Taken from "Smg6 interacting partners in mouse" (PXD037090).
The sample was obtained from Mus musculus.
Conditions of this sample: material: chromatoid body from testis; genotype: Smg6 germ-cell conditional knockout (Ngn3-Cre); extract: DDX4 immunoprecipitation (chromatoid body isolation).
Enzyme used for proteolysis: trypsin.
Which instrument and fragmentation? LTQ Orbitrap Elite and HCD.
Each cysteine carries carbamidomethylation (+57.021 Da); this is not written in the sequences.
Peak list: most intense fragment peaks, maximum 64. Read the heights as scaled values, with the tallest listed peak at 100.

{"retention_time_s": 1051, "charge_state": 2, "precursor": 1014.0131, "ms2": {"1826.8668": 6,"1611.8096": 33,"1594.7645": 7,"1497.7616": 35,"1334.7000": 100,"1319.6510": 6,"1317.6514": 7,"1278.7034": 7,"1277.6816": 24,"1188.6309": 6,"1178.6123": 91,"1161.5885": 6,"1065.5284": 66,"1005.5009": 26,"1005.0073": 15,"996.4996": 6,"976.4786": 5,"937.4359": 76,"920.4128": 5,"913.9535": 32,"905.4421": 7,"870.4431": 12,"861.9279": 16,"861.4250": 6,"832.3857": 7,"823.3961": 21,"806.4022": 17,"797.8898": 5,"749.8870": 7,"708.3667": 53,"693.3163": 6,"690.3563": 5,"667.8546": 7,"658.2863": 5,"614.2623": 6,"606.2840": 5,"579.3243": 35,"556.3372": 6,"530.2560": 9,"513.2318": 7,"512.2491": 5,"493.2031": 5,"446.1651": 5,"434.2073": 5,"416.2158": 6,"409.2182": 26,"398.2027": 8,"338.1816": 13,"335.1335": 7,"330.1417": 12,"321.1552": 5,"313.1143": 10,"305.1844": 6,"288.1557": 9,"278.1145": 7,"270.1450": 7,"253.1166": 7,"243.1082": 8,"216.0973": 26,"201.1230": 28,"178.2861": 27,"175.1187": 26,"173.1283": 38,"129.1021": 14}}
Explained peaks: {"a2": 173.13, "y1": 175.12, "b2": 201.12, "int. SQ": 216.10, "int. QN": 243.11, "b3-H2O": 270.15, "int. NY": 278.11, "b3": 288.16, "y2-NH3": 321.16, "int. SQN": 330.14, "int. NYG": 335.13, "y2": 338.18, "b4-H2O": 398.20, "y3": 409.22, "b4": 416.22, "int. SQNY": 493.20, "b5-H2O": 512.25, "b5-NH3": 513.23, "b5": 530.26, "y5": 579.32, "y12^2+": 667.85, "y6-H2O": 690.36, "b6": 693.32, "y6": 708.37, "y14-NH3^2+": 797.89, "y14^2+": 806.40, "y7": 823.40, "b8-NH3": 832.39, "y15-H2O^2+": 861.43, "y15-NH3^2+": 861.93, "y15^2+": 870.44, "y16-NH3^2+": 905.44, "y16^2+": 913.95, "y8-NH3": 920.41, "y8": 937.44, "precursor-H2O^2+": 1005.01, "precursor-NH3^2+": 1005.50, "y9": 1065.53, "y10-NH3": 1161.59, "y10": 1178.61, "y11": 1277.68, "b12": 1319.65, "y12": 1334.70, "y13": 1497.76, "y14": 1611.81}
Assignment: SLSQNYGVLKNDEGIAYR
Confidence: 99%
Modifications: none | Calculated monoisotopic mass: 2026.0120 Da | Error: -0.2 ppm | Intensity explained: 87% | Bonds covered: 15 of 17 | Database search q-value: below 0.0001 | Source protein: Peroxiredoxin-2 (Prdx2, Q61171) | Location: 110-127 | Taxon: Mus musculus | Measured neutral mass: 2026.012 Da | Order not shown by the fragments: S1-L2, G14-I15